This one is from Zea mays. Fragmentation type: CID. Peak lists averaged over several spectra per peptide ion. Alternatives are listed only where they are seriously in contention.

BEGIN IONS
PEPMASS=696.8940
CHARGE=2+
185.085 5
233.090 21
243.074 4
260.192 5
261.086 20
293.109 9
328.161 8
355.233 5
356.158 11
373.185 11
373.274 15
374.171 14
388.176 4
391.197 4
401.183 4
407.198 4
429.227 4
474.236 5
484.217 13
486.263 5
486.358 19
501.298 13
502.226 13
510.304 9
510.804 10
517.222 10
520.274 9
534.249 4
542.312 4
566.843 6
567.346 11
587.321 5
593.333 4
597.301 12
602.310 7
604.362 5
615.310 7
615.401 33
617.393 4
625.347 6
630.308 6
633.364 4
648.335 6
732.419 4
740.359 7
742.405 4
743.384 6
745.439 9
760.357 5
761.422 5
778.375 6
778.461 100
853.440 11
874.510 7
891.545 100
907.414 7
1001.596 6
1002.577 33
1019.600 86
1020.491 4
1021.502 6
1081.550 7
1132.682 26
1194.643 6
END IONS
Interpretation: EMIQLYEILLK (0.99)
Formula: C65H109N13O18S; Bond coverage: 8 of 10
Marked peaks: y2 260.19 | y3 373.27 | y4 486.36 | y5 615.40 | y6 778.46 | y7 891.55 | y8 1019.60 | y8^2 510.30 | y9 1132.68 | y9^2 566.84 | b2 261.09 | b3 374.17 | b4 502.23 | b5 615.31 | b6 778.38 | b7 907.41 | b8 1020.49 | y7-NH3 874.51 | y8-H2O 1001.60 | y8-NH3 1002.58 | y8-H2O^2 501.30 | b2-H2O 243.07 | b3-H2O 356.16 | b4-H2O 484.22 | b5-H2O 597.30 | b6-H2O 760.36 | a2 233.09 | a4 474.24 | a5 587.32 | int(YE) 293.11 | int(IQL) 355.23 | int(MIQ) 373.19 | int(MIQL) 486.26 | int(QLYE) 534.25 | y8^2 13C 510.80